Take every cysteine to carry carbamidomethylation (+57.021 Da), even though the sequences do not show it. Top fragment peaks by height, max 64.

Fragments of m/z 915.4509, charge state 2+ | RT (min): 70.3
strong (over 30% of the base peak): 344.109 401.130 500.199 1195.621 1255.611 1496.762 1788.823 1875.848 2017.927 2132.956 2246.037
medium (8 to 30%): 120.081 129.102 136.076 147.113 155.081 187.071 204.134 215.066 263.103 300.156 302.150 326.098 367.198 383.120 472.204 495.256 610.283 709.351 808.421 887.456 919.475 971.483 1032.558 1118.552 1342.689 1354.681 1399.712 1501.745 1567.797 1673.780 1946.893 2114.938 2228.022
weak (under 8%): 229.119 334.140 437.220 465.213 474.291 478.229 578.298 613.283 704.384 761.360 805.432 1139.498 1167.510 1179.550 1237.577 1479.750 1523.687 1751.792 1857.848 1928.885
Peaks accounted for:
147.113 → y1
474.291 → y4
704.384 → y6
805.432 → y7
919.475 → y8
1032.558 → y9
1195.621 → y10
1342.689 → y11
1399.712 → y12
1496.762 → y13
1567.797 → y14
263.103 → b2
334.140 → b3
129.102 → y1-18
1479.750 → y13-17
302.150 → int(PGF)
465.213 → int(PGFY)
578.298 → int(PGFYL)
120.081 → imm F
136.076 → imm Y
Sequence: FDAPGFYLNTTEDVLK 0.99
Mods: none
Error: -0.6 ppm
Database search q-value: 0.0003
Order taken from the database: F1-D2, T11-E12, D13-L15

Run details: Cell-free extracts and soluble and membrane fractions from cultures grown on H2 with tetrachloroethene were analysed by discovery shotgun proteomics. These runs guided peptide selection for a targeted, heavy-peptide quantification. The sample was digested using trypsin. Spectra were acquired on Orbitrap Exploris 480.